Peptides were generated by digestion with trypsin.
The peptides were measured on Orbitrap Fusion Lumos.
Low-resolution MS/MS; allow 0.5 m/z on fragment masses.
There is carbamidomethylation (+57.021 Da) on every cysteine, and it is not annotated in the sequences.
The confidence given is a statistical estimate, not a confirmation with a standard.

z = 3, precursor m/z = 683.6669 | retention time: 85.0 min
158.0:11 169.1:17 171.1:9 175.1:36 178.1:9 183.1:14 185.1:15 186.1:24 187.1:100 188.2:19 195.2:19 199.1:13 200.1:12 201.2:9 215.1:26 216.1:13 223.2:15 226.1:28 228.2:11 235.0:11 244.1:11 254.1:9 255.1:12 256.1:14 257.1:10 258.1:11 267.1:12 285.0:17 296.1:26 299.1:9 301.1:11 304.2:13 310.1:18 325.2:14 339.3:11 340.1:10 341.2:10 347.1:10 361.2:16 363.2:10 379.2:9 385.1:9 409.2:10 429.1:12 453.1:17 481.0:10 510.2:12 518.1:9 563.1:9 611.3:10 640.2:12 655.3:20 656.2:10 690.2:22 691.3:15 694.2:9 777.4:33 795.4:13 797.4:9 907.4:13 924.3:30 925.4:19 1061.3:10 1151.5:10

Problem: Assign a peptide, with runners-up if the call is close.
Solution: TLTGHLAMYHFSPTETSR
Match confidence: 99%

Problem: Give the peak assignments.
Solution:
| m/z | ion |
|---|---|
| 175.1 | y_1 |
| 363.2 | y_3 |
| 690.2 | y_6 |
| 777.4 | y_7 |
| 924.3 | y_8 |
| 215.1 | b_2 |
| 510.2 | b_5 |
| 158.0 | y_1-NH3 |
| 244.1 | y_2-H2O |
| 907.4 | y_8-NH3 |
| 187.1 | a_2 |
| 797.4 | a_8 |
| 563.1 | b_10++ or b_15+++ |
| 925.4 | y_8 13C |

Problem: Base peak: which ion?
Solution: mz=187.1; ion=a_2; description=the first 2 residues (TL), charge 1+, minus CO

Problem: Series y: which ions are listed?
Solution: y1, y3, y6, y7 and y8.